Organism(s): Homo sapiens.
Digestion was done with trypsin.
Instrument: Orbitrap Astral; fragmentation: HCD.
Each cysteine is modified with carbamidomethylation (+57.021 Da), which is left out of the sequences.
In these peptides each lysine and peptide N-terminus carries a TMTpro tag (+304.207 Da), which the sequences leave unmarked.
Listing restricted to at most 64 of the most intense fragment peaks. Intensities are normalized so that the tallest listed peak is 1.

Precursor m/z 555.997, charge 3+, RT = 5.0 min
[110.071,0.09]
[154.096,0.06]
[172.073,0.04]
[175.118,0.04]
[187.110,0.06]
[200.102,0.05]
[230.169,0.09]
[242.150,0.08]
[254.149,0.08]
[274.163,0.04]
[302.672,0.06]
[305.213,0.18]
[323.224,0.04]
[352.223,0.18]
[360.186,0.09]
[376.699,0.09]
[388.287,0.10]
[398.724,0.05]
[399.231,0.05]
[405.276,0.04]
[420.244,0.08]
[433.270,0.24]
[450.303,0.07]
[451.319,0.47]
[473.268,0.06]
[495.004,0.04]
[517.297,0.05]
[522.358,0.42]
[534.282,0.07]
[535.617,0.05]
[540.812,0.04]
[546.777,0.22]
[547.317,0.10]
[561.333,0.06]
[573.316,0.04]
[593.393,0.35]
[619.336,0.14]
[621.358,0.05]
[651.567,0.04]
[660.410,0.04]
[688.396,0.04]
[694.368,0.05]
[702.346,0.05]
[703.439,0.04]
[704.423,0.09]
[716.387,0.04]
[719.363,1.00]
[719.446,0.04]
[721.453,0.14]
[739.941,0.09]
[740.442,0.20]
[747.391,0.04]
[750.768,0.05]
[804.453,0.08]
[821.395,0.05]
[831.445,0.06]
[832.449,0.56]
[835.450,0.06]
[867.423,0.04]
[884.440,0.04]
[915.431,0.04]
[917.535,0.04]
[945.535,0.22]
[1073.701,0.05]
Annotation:
m/z 451.319: y1+ +K
m/z 522.358: y2+ +A
m/z 593.393: y3+ +A
m/z 721.453: y4+ +Q
m/z 433.270: b1+ +Q
m/z 547.317: b2+ +N
m/z 719.363: b4+ +GD
m/z 832.449: b5+ +L
m/z 945.535: b6+ +L
m/z 703.439: y4-H2O+
m/z 704.423: y4-NH3+
m/z 405.276: a1+
m/z 804.453: a5+
m/z 917.535: a6+
m/z 172.073: NG internal
m/z 200.102: QA internal
m/z 242.150: LQ internal
m/z 305.213: tag ion
Putative peptide: QNGDLLQAAK, probability 99%
PTMs: only the fixed ones
Theoretical neutral mass: 1664.9707 Da
Intensity explained: 57%
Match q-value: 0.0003
From protein: Interferon-induced protein with tetratricopeptide repeats 3 (IFIT3, O14879)
Protein's organism: Homo sapiens
Observed mass: 1664.969 Da
Residues whose order the peaks leave open: G3-D4